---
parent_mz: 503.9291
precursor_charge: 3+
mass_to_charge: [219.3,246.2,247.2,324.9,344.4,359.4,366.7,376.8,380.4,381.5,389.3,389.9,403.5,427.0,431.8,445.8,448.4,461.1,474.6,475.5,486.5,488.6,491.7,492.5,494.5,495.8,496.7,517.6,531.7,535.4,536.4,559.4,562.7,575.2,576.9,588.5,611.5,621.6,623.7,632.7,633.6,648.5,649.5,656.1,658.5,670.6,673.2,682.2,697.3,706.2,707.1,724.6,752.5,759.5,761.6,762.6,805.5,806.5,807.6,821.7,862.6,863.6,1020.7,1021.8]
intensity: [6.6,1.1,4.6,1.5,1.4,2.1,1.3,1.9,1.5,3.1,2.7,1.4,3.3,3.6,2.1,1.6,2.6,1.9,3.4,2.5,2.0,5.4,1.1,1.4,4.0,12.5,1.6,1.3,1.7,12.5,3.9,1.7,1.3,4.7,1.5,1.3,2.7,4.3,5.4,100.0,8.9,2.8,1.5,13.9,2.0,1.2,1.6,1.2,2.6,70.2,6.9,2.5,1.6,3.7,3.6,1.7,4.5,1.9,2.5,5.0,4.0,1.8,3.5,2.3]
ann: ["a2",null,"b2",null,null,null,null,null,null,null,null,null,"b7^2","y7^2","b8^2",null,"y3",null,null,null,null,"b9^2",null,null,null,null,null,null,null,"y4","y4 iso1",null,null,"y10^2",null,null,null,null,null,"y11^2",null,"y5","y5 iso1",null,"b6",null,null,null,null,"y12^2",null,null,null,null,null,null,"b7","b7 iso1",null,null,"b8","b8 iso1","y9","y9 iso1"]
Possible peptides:
- VFDKPAFGLSWDK, probability 0.99
Theoretical neutral mass: 1508.7664 Da
Mass error: -0.6 ppm
Explained intensity: 66%
Bonds covered: 9 of 12
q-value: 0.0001
Neutral mass: 1508.765 Da

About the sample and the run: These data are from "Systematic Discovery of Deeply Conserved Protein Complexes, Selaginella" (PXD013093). The material is from Selaginella moellendorffii. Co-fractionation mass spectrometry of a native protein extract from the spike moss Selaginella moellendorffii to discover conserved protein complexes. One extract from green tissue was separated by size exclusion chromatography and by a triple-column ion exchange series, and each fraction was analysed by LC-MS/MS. Sample conditions: run type: fraction series; material: green tissue; extract: native protein extract, size exclusion chromatography; fraction: SEC fraction 26. Protease for the digest: trypsin. Which instrument? Orbitrap Fusion Lumos. Fragments were measured at unit resolution, so match them within 0.5 m/z.